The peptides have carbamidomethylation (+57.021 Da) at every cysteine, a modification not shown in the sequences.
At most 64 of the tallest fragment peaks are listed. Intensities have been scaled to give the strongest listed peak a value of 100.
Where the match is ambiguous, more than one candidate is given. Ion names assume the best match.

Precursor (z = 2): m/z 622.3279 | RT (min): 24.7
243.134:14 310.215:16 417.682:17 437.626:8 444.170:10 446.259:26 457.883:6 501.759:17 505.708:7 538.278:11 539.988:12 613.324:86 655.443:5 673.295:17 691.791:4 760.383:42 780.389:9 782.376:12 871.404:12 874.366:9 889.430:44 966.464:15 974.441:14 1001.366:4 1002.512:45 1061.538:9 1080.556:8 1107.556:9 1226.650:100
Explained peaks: [(613.324, "prec-H2O²⁺"), (1002.512, "y9"), (889.430, "y8"), (760.383, "y7"), (446.259, "y4"), (501.759, "y9²⁺"), (243.134, "int(IE)"), (444.170, "int(EAEN)"), (780.389, "b7-H2O")]
Top candidate: QLIEAENIDAK (0.90)
PTMs: none; Calculated mass: 1242.6456 Da; Precursor error: -3.5 ppm; Matched intensity: 50%; Backbone bonds with an ion: 4 of 10; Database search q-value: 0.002; Organism: Caulobacter vibrioides; Residues the ladder does not order: Q1-L2, A5-N7, I8-K11

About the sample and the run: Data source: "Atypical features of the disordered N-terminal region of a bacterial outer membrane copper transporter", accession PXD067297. Derived from Caulobacter vibrioides NA1000. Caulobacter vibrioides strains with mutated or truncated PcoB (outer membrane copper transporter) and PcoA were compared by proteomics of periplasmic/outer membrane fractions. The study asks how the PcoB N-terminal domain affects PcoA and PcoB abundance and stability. Sample conditions: strain: NA1000; medium: PYE. Enzyme used for proteolysis: trypsin. What were the spectra measured on? timsTOF Pro.